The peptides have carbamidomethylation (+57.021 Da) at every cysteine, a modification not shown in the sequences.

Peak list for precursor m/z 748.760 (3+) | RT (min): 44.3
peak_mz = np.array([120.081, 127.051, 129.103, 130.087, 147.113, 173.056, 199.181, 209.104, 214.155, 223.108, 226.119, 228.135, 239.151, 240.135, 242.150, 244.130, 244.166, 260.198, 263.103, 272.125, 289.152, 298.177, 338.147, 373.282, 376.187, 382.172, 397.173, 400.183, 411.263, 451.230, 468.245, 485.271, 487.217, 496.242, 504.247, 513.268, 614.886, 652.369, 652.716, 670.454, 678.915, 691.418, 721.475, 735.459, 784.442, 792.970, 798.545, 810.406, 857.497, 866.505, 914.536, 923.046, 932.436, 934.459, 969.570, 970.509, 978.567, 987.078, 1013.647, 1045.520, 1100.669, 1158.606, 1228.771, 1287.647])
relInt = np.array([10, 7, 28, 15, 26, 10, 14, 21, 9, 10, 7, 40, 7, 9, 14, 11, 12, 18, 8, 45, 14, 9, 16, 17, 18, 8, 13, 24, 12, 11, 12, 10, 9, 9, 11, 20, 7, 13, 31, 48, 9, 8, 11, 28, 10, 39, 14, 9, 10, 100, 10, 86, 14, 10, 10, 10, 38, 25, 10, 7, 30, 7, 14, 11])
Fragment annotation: 147.11: y1+ | 260.20: y2+ | 373.28: y3+ | 670.45: y6+ | 798.55: y7+ | 1100.67: y10+ | 1228.77: y11+ | 614.89: y11++ | 678.92: y12++ | 735.46: y13++ | 792.97: y14++ | 866.51: y15++ | 923.05: y16++ | 987.08: y17++ | 173.06: b2+ | 272.13: b3+ | 400.18: b4+ | 513.27: b5+ | 129.10: y1-H2O+ | 130.09: y1-NH3+ | 857.50: y15-H2O++ | 914.54: y16-NH3++ | 978.57: y17-NH3++ | 382.17: b4-H2O+ | 496.24: b5-NH3+ | 244.13: a3+ | 485.27: a5+ | 214.16: internal QL-CO | 228.14: internal VQ | 242.15: internal QL | 263.10: internal FD | 298.18: internal PTV | 376.19: internal LFD | 411.26: internal PTVL | 504.25: internal QLFD | 120.08: immonium F
Candidate peptides:
#1 GDVQLFDLQKSSQKPTVLIK [confident]
Modified residues: none; Chemical formula: C101H170N26O31; Backbone bonds with an ion: 14 of 19; From protein: Cytoplasmic dynein 2 intermediate chain 2 (DYNC2I2, Q96EX3); Protein positions: 458-477; Observed mass: 2243.258 Da; Order not shown by the fragments: G1-D2, S11-Q13, P15-V17

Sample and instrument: Sampled organism(s): Homo sapiens. Enzyme used for proteolysis: trypsin. Fragmentation = HCD.